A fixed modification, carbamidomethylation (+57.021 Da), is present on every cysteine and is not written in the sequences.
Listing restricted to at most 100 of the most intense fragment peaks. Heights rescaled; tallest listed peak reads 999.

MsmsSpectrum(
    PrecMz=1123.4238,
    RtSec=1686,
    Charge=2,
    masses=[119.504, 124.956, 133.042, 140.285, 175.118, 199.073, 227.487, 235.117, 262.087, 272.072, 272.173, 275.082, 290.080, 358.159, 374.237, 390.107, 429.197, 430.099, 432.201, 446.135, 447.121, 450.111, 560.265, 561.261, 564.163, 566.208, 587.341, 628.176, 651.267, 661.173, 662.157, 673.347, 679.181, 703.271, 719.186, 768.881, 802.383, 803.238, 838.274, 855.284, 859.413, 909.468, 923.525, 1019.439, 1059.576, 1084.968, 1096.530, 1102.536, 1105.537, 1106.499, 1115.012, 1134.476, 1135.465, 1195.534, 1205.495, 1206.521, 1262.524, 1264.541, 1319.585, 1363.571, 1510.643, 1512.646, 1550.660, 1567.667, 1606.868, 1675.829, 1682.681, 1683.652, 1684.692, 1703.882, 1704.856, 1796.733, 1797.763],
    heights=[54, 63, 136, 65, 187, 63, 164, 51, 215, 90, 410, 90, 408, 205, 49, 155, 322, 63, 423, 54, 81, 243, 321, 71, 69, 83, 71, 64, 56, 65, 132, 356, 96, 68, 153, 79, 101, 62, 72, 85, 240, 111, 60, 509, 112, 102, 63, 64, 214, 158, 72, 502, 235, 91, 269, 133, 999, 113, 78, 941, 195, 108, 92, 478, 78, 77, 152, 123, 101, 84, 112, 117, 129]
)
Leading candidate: CECNDGFTGADCGELQCPR (confidence 99%)
Modified residues: only the fixed ones; Formula: C86H132N28O35S4; Calculated mass: 2244.8293 Da; Precursor mass error: +1.7 ppm; Source protein: Tenascin (TNC, F1MRZ6); Position in protein: 392-410; Observed mass: 2244.833 Da; Order taken from the database: C1-E2
Annotated peaks: [(133.042, "a1"), (175.118, "y1"), (262.087, "a2"), (272.072, "b2-H2O"), (272.173, "y2"), (275.082, "internal CN"), (290.080, "b2"), (390.107, "internal CND"), (432.201, "y3"), (450.111, "b3"), (560.265, "y4"), (564.163, "b4"), (661.173, "b5-H2O"), (662.157, "b5-NH3"), (673.347, "y5"), (679.181, "b5"), (719.186, "b6-NH3"), (802.383, "y6"), (859.413, "y7"), (1019.439, "y8"), (1134.476, "y9"), (1205.495, "y10"), (1262.524, "y11"), (1363.571, "y12"), (1510.643, "y13"), (1567.667, "y14"), (1682.681, "y15"), (1796.733, "y16")]

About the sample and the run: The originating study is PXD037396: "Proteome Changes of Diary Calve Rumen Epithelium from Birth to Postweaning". Derived from Bos taurus. Recorded for this sample: strain: Holstein; material: rumen epithelium. Protease for the digest: trypsin. Measured on Q Exactive HF (HCD).